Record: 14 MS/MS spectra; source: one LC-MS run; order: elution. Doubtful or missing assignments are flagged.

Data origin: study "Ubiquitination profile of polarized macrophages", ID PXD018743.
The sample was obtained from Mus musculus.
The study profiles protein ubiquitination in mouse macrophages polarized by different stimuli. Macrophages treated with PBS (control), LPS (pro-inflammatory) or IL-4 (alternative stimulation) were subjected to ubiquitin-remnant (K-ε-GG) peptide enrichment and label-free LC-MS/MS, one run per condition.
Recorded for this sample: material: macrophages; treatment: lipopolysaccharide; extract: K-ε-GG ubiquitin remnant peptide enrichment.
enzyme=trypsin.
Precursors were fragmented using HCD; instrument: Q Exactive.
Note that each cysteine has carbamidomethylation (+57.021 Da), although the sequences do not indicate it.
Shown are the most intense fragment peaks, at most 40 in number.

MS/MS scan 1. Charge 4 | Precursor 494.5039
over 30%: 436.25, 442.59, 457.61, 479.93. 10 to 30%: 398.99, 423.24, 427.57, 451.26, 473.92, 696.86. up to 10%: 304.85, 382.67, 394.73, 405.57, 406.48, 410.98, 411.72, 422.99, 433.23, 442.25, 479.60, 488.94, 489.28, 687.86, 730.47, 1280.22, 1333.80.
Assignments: none made
Interpretation: unidentified

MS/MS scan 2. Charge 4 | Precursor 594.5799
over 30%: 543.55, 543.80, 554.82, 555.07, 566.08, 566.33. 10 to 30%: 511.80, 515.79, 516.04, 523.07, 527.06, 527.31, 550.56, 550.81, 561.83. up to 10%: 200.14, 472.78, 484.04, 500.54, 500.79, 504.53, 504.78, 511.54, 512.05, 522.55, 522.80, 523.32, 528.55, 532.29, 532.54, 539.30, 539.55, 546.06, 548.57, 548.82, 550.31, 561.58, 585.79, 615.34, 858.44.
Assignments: none made
Interpretation: none found

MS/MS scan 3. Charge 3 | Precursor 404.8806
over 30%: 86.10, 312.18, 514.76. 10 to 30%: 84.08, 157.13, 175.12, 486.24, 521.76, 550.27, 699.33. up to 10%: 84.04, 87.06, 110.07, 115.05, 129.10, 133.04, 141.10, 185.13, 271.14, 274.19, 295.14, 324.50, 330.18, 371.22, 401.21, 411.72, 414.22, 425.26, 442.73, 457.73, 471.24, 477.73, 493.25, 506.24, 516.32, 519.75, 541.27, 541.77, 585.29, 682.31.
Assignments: none made
Interpretation: not identified

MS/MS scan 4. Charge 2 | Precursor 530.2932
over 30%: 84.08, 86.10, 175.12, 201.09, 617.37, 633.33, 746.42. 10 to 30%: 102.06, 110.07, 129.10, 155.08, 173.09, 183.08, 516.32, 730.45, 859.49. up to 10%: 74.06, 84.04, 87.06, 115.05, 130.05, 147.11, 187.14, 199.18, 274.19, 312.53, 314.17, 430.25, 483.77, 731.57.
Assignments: 74.06 imm T, 84.04 imm E-H2O, 86.10 imm L/I, 102.06 a1, 173.09 a2, 175.12 y1, 183.08 b2-H2O, 201.09 b2, 274.19 y2, 314.17 internal-AEL, 430.25 y6^2, 516.32 y3, 617.37 y4, 730.45 y5, 859.49 y6
Interpretation: EAELTK(+114.04)VR (almost certain)

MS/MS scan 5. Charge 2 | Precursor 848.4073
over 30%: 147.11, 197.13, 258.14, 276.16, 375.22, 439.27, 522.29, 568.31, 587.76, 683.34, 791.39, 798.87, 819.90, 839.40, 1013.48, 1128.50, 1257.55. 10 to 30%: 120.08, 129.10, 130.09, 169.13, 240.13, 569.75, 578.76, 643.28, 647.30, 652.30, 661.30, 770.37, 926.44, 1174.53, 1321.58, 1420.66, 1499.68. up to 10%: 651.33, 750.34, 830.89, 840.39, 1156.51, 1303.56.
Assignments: none made
Interpretation: unknown

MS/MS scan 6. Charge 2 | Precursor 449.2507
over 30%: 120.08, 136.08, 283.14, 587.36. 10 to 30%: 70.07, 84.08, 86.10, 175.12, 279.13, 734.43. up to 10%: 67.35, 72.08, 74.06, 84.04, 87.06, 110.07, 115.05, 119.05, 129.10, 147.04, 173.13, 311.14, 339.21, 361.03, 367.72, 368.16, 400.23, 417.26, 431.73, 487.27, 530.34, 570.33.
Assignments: none made
Interpretation: not identified

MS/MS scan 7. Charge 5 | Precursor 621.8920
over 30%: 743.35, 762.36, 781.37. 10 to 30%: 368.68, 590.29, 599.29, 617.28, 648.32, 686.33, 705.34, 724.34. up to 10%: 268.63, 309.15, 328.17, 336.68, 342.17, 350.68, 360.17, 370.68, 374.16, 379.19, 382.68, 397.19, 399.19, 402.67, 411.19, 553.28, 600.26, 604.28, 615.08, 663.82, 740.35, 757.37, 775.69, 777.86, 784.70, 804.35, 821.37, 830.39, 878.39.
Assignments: none made
Interpretation: not identified

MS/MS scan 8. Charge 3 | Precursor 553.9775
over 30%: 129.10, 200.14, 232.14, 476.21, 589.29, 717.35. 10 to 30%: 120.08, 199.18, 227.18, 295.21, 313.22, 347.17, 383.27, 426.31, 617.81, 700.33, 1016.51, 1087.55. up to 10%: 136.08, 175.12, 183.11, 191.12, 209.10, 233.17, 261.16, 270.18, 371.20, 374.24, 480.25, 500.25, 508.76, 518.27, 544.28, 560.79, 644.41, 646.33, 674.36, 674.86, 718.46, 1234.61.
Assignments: none made
Interpretation: unknown

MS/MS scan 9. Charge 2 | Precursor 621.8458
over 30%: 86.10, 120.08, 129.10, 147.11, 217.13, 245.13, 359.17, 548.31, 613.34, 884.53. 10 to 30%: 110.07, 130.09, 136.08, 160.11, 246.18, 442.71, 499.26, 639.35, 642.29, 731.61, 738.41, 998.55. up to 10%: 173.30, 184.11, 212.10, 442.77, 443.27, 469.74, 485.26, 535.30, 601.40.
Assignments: none made
Interpretation: no peptide assigned

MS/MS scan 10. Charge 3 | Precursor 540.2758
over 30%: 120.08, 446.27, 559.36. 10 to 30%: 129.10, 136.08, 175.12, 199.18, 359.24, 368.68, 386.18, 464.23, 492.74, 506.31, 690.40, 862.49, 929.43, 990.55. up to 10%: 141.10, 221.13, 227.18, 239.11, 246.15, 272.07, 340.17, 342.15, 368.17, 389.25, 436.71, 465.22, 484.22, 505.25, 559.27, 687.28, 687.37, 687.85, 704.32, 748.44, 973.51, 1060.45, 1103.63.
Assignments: none made
Interpretation: not identified

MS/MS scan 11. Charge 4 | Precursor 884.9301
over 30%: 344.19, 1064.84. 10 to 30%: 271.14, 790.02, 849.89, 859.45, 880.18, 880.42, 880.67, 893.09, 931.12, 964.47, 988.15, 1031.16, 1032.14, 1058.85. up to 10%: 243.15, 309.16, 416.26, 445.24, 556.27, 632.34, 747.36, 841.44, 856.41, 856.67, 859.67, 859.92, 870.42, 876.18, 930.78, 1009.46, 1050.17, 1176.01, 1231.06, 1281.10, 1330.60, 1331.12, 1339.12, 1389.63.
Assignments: none made
Interpretation: unidentified

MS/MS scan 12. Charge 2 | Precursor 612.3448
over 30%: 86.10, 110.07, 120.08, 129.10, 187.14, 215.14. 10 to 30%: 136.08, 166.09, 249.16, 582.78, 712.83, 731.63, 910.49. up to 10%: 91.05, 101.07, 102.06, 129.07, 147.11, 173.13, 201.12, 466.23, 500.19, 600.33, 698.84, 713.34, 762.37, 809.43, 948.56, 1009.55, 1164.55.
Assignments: 86.10 imm L/I, 102.06 imm E, 120.08 imm F, 129.10 y1-H2O, 147.11 y1, 173.13 internal-VT-CO, 187.14 a2, 201.12 internal-VT, 215.14 b2, 809.43 y7, 910.49 y8, 1009.55 y9
Interpretation: TLVTSSFLVEK (more likely than not)

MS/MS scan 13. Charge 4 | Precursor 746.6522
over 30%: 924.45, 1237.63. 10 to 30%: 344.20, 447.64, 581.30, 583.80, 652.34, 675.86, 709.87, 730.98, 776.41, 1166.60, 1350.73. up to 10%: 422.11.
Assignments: 344.20 b6-H2O^2, 581.30 y5, 583.80 y10^2, 652.34 y6, 675.86 y12^2, 924.45 y9, 1166.60 y10, 1237.63 y11, 1350.73 y12
Interpretation: QKPHTLQASTLIDTVLAK(+114.04)GNTAATSFR (about even)

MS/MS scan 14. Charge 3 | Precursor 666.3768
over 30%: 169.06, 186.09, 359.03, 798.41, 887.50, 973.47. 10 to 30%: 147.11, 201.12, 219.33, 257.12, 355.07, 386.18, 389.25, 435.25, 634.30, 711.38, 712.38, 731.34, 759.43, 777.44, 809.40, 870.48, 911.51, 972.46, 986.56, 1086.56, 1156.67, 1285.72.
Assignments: 147.11 y1, 169.06 b2-NH3, 186.09 b2, 257.12 b3, 389.25 y2, 435.25 y6-H2O^2, 759.43 y5, 870.48 y6-NH3, 887.50 y6, 986.56 y7, 1156.67 y9, 1285.72 y10
Interpretation: GQATQLLEGLVQELQK(+114.04)K (highly likely)